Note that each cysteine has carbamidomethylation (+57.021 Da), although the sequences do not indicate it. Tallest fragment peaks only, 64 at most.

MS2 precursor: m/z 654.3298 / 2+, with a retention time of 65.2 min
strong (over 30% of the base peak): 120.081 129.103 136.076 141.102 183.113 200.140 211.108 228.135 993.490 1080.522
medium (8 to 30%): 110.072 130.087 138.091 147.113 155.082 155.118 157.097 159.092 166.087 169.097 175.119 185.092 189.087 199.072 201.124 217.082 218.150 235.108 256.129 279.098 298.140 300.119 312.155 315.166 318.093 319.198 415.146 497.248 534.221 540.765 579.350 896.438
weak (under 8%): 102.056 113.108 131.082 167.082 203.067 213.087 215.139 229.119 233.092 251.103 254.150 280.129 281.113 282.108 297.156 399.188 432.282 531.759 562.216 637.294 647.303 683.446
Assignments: a2 (200.140), b2 (228.135), y9 (993.490), b2-NH3 (211.108), y10 (1080.522), y1-H2O (129.103), immonium F (120.081), internal PSDD (415.146), y1 (147.113), y9^2 (497.248), b3 (315.166), y2 (218.150), y2-NH3 (201.124), internal SP-CO (157.097), y1-NH3 (130.087), internal SP (185.092), y3 (319.198), internal PSD (300.119), internal SDD (318.093), y10^2 (540.765), y8 (896.438), b3-NH3 (298.140), y5 (579.350), internal PSDDF (562.216), y4 (432.282), internal SD (203.067), internal PSD-H2O (282.108), internal SP-H2O (167.082), internal LT (215.139), y10-H2O^2 (531.759), b3-H2O (297.156)
What it could be:
1. NLSPSDDFLTAK, probability 0.99
Modifications: none | Formula: C57H90N14O21 | Calculated monoisotopic mass: 1306.6405 Da | Matched intensity: 66% | Bond coverage: 8 of 11 | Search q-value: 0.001 | Order not fixed by the main ion series: N1-L2, S5-D7

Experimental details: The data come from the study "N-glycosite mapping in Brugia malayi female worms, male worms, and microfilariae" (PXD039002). Taxonomy: Brugia malayi. Sample details: material: microfilariae; time: microfilariae; treatment: PNGase F deglycosylation in 18O water; extract: total tryptic peptides (no enrichment). The digestion used trypsin. Measured on Q Exactive (HCD).